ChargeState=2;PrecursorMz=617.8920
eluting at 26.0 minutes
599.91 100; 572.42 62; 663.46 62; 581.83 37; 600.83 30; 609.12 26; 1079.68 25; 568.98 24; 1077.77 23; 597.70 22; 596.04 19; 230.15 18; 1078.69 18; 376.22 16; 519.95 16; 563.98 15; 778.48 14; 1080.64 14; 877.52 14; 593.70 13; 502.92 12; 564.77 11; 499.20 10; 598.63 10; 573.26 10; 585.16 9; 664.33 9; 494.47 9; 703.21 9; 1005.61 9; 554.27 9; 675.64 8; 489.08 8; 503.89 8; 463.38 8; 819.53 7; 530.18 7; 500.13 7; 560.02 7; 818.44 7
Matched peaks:
376.22	y1
463.38	y2
663.46	y4
778.48	y5
877.52	y6
572.42	b3
609.12	p-H2O^2+
573.26	b3 13C
664.33	y4 13C
Peptide: K(tmt)VDVTSK(tmt)
Certainty: likely, 65%
Next best: (tmt)-KVDVTSK(tmt) (unlikely, 30%)
Protein: Endophilin-A2 (SH3GL1, Q99961); Protein's organism: Homo sapiens; Measured neutral mass: 1233.769 Da

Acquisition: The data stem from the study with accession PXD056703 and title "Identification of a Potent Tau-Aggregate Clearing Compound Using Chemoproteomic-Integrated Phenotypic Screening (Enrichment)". The material is from Homo sapiens. Sample conditions: strain: SH-SY5Y; material: cell lysate; extract: streptavidin enrichment of probe-labelled proteins. The protease here was trypsin. Tandem mass spectra were obtained on Orbitrap Fusion Lumos by means of CID fragmentation. Fragment masses are of low resolution, good to about 0.5 m/z.